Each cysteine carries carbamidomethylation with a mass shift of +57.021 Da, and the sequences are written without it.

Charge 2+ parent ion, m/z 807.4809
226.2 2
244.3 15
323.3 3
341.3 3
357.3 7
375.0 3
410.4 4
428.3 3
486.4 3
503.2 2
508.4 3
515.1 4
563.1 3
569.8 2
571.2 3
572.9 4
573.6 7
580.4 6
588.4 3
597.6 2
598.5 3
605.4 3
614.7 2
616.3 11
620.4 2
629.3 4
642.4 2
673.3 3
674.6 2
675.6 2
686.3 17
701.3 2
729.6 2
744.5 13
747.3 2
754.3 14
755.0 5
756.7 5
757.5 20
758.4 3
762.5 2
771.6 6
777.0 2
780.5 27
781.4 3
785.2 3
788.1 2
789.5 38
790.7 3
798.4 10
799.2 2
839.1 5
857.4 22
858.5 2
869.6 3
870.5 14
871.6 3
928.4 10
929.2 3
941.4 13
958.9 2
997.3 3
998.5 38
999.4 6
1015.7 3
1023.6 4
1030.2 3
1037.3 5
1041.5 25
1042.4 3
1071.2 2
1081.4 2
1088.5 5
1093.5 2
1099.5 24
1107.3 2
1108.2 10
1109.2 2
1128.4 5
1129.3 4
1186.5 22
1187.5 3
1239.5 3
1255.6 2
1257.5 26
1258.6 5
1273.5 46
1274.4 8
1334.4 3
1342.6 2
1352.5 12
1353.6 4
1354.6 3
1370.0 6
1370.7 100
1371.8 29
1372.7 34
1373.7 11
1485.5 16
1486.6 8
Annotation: 244.3 (y2 +PK); 357.3 (y3 +I); 686.3 (y6 +LSE); 757.5 (y7 +A); 870.5 (y8 +L); 941.4 (y9 +A); 998.5 (y10 +G); 1099.5 (y11 +T); 1186.5 (y12 +S); 1273.5 (y13 +S); 1372.7 (y14 +V); 1485.5 (y15 +I); 341.3 (b3 +KIV); 428.3 (b4 +S); 515.1 (b5 +S); 616.3 (b6 +T); 673.3 (b7 +G); 744.5 (b8 +A); 857.4 (b9 +L); 928.4 (b10 +A); 1041.5 (b11 +L); 1257.5 (b13 +SE); 1370.7 (b14 +I); 1255.6 (y13-H2O); 323.3 (b3-H2O); 1023.6 (b11-H2O); 1239.5 (b13-H2O); 1352.5 (b14-H2O); 798.4 (precursor-H2O²⁺); 758.4 (y7+i); 858.5 (b9+i); 871.6 (y8+i); 929.2 (b10+i); 999.4 (y10+i); 1042.4 (b11+i); 1187.5 (y12+i); 1258.6 (b13+i); 1274.4 (y13+i); 1371.8 (b14+i); 1373.7 (y14+i); 1486.6 (y15+i)
Putative peptide: KIVSSTGALALSEIPK, 99%
Modified residues: none
Chemical formula: C72H128N18O23
Precursor mass error: +4.5 ppm
Bonds covered: 13 of 15
Protein: Dihydrolipoyl dehydrogenase (OsJ_17207, B9FML1)
Position in protein: 197-212
Observed mass: 1612.947 Da

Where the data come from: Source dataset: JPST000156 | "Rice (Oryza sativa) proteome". Origin (species): Oryza sativa. Sample conditions: material: undifferentiated cultured cells; extract: tryptic digest; fraction: IEF fraction 5. enzyme=trypsin. Instrument used: LTQ Orbitrap. MS2 resolution: low (0.5 m/z tolerance).